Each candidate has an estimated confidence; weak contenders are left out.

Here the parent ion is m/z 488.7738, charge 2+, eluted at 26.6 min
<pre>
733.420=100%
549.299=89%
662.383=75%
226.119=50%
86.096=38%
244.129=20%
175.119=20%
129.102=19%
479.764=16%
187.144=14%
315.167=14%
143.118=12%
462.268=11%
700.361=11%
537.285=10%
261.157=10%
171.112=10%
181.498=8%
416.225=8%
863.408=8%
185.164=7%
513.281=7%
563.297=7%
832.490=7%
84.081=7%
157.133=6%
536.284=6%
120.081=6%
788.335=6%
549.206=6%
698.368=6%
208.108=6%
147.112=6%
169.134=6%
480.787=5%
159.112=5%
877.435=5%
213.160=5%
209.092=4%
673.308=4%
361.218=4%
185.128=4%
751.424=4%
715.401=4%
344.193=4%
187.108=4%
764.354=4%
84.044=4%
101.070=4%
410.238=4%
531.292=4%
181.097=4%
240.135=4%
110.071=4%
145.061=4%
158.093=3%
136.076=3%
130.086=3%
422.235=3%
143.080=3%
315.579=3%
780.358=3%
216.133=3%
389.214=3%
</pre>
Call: GSVALSTSVR [0.99]
PTMs: none
Formula: C40H73N13O15
Precursor error: -1.9 ppm
Share of listed intensity explained: 68%
Bond coverage: 7 of 9
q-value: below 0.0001
From protein: PhoD-like phosphatase metallophosphatase domain-containing protein (TGME49_252380, S8GTI2)
Residues: 1208-1217
Organism: Toxoplasma gondii
What each peak is: 175.119 -> y1; 361.218 -> y3; 462.268 -> y4; 549.299 -> y5; 662.383 -> y6; 733.420 -> y7; 832.490 -> y8; 145.061 -> b2; 244.129 -> b3; 315.167 -> b4; 158.093 -> y1-NH3; 344.193 -> y3-NH3; 531.292 -> y5-H2O; 226.119 -> b3-H2O; 410.238 -> b5-H2O; 216.133 -> a3; 479.764 -> precursor-H2O²⁺; 143.118 -> internal-VA-CO; 157.133 -> internal-AL-CO; 159.112 -> internal-SV-CO; 171.112 -> internal-VA; 185.128 -> internal-AL; 187.108 -> internal-SV; 86.096 -> imm. L/I

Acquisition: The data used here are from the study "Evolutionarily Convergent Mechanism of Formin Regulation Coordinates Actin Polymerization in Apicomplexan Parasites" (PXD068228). Biological source: Toxoplasma gondii ME49. Digestion of the proteins employed trypsin. Instrument = Orbitrap Eclipse.